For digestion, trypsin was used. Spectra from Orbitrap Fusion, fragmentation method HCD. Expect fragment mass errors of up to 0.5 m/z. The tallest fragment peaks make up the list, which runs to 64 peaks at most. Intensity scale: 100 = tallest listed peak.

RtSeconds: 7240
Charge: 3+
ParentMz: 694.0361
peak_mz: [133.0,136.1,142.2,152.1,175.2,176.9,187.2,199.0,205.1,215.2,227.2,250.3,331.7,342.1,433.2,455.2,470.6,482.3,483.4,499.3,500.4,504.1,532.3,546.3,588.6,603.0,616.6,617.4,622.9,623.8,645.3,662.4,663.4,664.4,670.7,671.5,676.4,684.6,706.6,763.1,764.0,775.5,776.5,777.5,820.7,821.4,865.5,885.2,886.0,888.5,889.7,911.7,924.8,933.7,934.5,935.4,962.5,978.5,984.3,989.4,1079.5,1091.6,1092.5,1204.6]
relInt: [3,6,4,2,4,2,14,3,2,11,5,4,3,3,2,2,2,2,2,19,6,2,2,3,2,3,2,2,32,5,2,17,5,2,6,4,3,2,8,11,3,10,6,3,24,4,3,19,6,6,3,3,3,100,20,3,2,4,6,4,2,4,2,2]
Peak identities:
m/z 136.1: immonium Y
m/z 175.2: y(1)
m/z 187.2: a(2)
m/z 215.2: b(2)
m/z 250.3: y(4) 2+
m/z 331.7: y(5) 2+
m/z 499.3: y(4)
m/z 500.4: y(4) 13C
m/z 662.4: y(5)
m/z 663.4: y(5) 13C
m/z 706.6: y(12) 2+
m/z 763.1: y(13) 2+
m/z 775.5: y(6)
m/z 776.5: y(6) 13C
m/z 820.7: y(14) 2+
m/z 885.2: y(15) 2+
m/z 888.5: y(7)
m/z 933.7: y(16) 2+
m/z 978.5: b(9)
m/z 984.3: y(17) 2+
m/z 1079.5: b(10)
Rank 1: ITPEDLASETLLIYPVQR + a sodium ion in place of a proton (+21.982 Da) (site open)
Match confidence: 90%
Precursor neutral mass: 2079.086 Da